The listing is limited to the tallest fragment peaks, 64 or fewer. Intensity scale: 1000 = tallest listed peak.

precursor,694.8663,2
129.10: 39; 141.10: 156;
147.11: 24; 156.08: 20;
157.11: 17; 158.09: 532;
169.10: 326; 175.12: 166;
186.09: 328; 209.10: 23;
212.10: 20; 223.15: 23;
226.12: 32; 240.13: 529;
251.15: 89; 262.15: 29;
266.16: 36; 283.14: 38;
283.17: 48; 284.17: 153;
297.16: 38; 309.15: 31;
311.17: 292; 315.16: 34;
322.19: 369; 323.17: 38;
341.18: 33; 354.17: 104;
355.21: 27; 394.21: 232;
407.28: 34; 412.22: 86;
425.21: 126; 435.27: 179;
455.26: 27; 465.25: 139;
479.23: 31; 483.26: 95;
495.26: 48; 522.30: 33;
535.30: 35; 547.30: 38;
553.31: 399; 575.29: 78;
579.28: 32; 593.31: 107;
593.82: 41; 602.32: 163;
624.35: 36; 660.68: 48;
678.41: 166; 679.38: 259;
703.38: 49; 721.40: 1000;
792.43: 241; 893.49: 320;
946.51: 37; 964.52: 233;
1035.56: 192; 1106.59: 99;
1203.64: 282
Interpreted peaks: 147.11 [y1+ +K], 284.17 [y2+ +H], 355.21 [y3+ +A], 553.31 [y5+ +PT], 624.35 [y6+ +A], 721.40 [y7+ +P], 792.43 [y8+ +A], 893.49 [y9+ +T], 964.52 [y10+ +A], 1035.56 [y11+ +A], 1106.59 [y12+ +A], 1203.64 [y13+ +P], 602.32 [y13++], 186.09 [b2+ +(+57.02)-GA], 283.14 [b3+ +P], 354.17 [b4+ +A], 425.21 [b5+ +A], 129.10 [y1-H2O+], 266.16 [y2-H2O+], 535.30 [y5-H2O+], 703.38 [y7-H2O+], 946.51 [y10-H2O+], 593.31 [y13-H2O++], 579.28 [b7-H2O+], 158.09 [a2+], 141.10 [internal AP-CO], 169.10 [internal AP], 209.10 [internal AH], 240.13 [internal APA], 311.17 [internal APAA], 315.16 [internal AAAT], 341.18 [internal ATAP], 412.22 [internal PAAAT], 483.26 [internal PAAATA], 575.29 [internal PAPTAH]
Suggested sequence: (+57.02)-GAPAAATAPAPTAHK
Est. probability: 70%

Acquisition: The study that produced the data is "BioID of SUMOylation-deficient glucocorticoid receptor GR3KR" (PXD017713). The sample is from Homo sapiens. Cleaved with trypsin. The fragmentation method was HCD, and the measurements were made on LTQ Orbitrap Elite.